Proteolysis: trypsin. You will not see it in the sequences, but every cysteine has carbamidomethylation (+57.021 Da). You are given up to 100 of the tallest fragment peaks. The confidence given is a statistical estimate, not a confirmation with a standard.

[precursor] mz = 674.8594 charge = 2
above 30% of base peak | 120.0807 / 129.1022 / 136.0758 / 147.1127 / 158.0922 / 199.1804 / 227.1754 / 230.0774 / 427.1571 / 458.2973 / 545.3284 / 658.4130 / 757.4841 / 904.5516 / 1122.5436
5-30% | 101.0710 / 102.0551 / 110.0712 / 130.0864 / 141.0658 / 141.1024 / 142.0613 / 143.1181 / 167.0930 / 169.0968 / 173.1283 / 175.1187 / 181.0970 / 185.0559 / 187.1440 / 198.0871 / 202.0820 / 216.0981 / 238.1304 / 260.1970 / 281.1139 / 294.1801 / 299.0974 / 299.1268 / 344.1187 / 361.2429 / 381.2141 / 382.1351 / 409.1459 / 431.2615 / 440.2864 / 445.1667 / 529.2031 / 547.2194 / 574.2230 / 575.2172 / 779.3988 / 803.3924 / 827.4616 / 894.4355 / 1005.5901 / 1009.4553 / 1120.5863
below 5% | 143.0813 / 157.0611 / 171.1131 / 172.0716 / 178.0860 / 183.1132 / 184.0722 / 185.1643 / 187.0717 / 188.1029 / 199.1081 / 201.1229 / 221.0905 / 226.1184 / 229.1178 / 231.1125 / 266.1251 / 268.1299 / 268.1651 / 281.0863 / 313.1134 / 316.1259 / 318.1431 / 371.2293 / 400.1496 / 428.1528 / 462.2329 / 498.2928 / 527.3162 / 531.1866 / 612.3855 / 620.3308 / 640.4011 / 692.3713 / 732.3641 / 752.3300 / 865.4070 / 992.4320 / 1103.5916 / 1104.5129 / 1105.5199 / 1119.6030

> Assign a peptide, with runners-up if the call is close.
IIIDDSFNGNLK
Conf.: 99%
Next best: none

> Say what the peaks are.
147.1127 = y1, 260.1970 = y2, 431.2615 = y4, 692.3713 = y6, 779.3988 = y7, 894.4355 = y8, 1009.4553 = y9, 1122.5436 = y10, 227.1754 = b2, 129.1022 = y1-H2O, 130.0864 = y1-NH3, 992.4320 = y9-NH3, 1105.5199 = y10-NH3, 199.1804 = a2, 120.0807 = immonium F

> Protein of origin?
UDP-MurNac-pentapeptide presynthetase MurF (B0X41_08405, A0AB36K9H4, Helicobacter pylori), residues 384 to 395 (not unique: other genes encoding it, 34).

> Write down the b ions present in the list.
b2.

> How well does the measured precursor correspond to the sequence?
+0.6 ppm, based on a calculated m/z of 674.8590.